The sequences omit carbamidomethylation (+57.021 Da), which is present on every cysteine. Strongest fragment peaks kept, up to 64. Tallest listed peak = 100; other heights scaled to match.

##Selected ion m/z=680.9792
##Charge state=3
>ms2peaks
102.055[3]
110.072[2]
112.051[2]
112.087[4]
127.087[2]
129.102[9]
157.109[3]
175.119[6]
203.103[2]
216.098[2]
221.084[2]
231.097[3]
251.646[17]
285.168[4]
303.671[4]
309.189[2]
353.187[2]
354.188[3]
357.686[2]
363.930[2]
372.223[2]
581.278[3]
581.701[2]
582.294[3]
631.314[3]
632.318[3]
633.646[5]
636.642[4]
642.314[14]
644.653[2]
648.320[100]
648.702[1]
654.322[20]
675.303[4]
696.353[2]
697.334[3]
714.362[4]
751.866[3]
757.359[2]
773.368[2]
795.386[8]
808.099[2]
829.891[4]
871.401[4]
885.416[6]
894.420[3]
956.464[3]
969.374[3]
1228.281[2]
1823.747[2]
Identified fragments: none
First choice: not identified
Measured neutral mass: 2039.916 Da

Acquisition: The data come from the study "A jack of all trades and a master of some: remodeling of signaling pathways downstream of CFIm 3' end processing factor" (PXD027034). Sampled organism(s): Homo sapiens. Experimental condition: material: cultured cells (cell line). Tandem mass spectra were obtained on Q Exactive HF.